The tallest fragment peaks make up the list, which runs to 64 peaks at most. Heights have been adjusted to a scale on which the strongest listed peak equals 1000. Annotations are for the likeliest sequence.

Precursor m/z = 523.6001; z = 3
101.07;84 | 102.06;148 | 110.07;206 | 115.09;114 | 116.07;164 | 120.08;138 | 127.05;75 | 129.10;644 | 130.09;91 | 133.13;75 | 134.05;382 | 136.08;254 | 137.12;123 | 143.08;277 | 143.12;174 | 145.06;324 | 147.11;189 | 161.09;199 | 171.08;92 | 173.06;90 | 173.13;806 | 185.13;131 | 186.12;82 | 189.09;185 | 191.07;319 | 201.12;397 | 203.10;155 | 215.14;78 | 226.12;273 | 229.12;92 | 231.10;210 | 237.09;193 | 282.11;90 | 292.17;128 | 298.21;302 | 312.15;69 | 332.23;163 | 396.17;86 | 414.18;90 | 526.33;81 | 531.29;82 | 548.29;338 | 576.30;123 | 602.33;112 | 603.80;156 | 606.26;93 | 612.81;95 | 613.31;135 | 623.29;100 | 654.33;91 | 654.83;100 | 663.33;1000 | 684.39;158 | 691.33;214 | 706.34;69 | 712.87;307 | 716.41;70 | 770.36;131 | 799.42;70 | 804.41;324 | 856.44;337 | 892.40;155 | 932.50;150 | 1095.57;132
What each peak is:
147.11: y1 +K
332.23: y3 +GK
576.30: y5 +ED
691.33: y6 +D
804.41: y7 +I
932.50: y8 +K
1095.57: y9 +Y
548.29: y9(2+)
612.81: y10(2+) +E
663.33: y11(2+) +T
712.87: y12(2+) +V
145.06: b1 +[Carbamyl]-T
129.10: y1-H2O
130.09: y1-NH3
603.80: y10-H2O(2+)
654.33: y11-H2O(2+)
226.12: b2-H2O
102.06: imm E
136.08: imm Y
613.31: y10(2+)+i
654.83: y11-H2O(2+)+i
Possible peptides:
1) [Carbamyl]-TVTEYKIDEDGKK: high, 99%
Molecular formula: C67H109N17O26
Calculated monoisotopic mass: 1567.7730 Da
Precursor mass error: +3.5 ppm
Intensity explained: 43%
Bond coverage: 10 of 12
Protein's organism: Homo sapiens
Neutral mass: 1567.778 Da
Order not shown by the fragments: E9-D10, G11-K12

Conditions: The sample was taken from Homo sapiens. Sample conditions: extract: whole proteome; method: triplex SILAC (light/medium/heavy), basic reversed-phase fractionation, Q Exactive; silac mix: light DMSO, medium lenalidomide 1 uM, heavy lenalidomide 10 uM; fraction: 09. Proteolysis: trypsin. Precursor fragmentation: HCD.